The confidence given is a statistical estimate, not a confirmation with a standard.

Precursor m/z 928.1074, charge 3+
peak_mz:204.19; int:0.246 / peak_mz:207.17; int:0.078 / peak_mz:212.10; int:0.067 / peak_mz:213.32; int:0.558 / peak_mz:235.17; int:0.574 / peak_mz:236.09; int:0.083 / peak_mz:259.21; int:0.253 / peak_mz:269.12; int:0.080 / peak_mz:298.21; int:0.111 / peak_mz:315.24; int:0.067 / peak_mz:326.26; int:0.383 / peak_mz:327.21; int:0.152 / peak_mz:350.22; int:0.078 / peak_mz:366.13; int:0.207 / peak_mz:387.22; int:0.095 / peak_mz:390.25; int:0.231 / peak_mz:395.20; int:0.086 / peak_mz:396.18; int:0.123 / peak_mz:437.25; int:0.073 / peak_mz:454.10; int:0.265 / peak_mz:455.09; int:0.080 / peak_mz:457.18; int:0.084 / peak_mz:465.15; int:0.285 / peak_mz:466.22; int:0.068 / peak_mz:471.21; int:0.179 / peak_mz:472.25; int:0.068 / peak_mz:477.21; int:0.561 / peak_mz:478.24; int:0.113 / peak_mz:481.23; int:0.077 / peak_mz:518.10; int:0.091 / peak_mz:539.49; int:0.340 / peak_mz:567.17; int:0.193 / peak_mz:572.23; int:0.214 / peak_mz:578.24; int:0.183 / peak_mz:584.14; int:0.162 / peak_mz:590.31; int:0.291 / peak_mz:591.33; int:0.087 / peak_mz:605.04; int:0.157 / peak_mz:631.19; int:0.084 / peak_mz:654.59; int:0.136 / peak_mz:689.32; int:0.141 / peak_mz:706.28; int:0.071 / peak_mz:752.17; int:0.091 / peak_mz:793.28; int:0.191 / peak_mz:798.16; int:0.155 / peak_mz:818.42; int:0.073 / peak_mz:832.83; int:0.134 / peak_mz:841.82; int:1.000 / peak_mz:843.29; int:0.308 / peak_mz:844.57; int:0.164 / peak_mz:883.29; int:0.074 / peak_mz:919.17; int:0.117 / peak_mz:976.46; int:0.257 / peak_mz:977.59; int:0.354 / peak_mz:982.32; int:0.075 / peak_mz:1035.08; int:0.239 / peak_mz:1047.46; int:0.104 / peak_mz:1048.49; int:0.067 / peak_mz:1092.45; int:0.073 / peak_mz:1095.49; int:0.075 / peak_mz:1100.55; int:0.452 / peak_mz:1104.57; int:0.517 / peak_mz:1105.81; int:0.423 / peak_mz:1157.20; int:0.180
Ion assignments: y17++ = 841.82, y5 = 477.21, y12 = 1104.57, y6 = 590.31, b5-NH3 = 454.10, y10 = 976.46, b3 = 259.21, y2 = 204.19, y4 = 390.25, y6-H2O = 572.23, b6-NH3 = 567.17, y16++ = 793.28, b5 = 471.21, b6 = 584.14, y7 = 689.32, y5 iso1 = 478.24, y11 or b21++ = 1047.46, y6 iso1 = 591.33, b5-NH3 iso1 = 455.09, y8 = 818.42, b5 iso1 = 472.25, y3-H2O = 315.24
Call: SGNPDIMDGVDPHMVIGAGTEVISGEGK (99%)
Elemental formula: C116H188N32O43S2; Monoisotopic mass: 2781.2949 Da; Explained intensity: 42%; Backbone bonds with an ion: 13 of 27; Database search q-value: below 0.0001; Protein match: Urease subunit alpha (ureC, P77837); Organism: Bacillus subtilis; Order taken from the database: S1-N3, P4-D5, M7-D11, H13-I16, G17-A18, G19-T20, G25-E26, G27-K28

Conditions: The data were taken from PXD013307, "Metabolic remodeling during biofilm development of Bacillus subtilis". organism=Bacillus subtilis subsp. subtilis NCIB 3610 = ATCC 6051 = DSM 10. The sample: strain: NCIB 3610; material: pellicle biofilm cells; time: 28 h. Protease: trypsin. The experiment used HCD for fragmentation. Expect fragment mass errors of up to 0.5 m/z.